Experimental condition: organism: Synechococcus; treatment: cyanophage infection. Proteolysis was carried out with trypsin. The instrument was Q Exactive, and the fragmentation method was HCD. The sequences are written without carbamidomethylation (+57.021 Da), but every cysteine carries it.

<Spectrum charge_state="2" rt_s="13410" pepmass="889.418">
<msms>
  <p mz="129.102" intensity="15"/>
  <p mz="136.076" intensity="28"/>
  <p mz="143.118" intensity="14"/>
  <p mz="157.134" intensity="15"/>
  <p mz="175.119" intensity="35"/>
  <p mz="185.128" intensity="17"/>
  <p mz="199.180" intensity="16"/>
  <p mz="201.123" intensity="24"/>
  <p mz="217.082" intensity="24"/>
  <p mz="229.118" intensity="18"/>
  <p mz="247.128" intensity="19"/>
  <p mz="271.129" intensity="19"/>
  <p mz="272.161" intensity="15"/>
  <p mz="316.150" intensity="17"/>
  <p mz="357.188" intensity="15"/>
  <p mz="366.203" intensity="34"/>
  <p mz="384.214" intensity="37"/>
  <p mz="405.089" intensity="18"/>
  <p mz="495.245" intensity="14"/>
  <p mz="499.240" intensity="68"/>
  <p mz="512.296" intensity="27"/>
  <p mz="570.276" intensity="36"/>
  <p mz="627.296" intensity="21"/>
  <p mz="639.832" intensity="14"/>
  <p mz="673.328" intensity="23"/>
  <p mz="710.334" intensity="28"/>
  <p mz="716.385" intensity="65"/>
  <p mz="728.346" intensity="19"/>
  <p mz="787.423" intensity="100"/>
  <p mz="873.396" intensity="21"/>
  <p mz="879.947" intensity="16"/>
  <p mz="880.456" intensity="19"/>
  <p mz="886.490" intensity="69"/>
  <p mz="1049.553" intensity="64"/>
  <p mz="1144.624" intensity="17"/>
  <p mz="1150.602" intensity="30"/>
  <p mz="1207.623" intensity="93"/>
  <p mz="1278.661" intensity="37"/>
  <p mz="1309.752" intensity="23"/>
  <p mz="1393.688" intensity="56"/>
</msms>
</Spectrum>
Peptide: WQELDNPAETVFTDI (toss-up)
Measured neutral mass: 1776.821 Da
Explained peaks:
229.118 → y2-H2O
247.128 → y2
495.245 → y4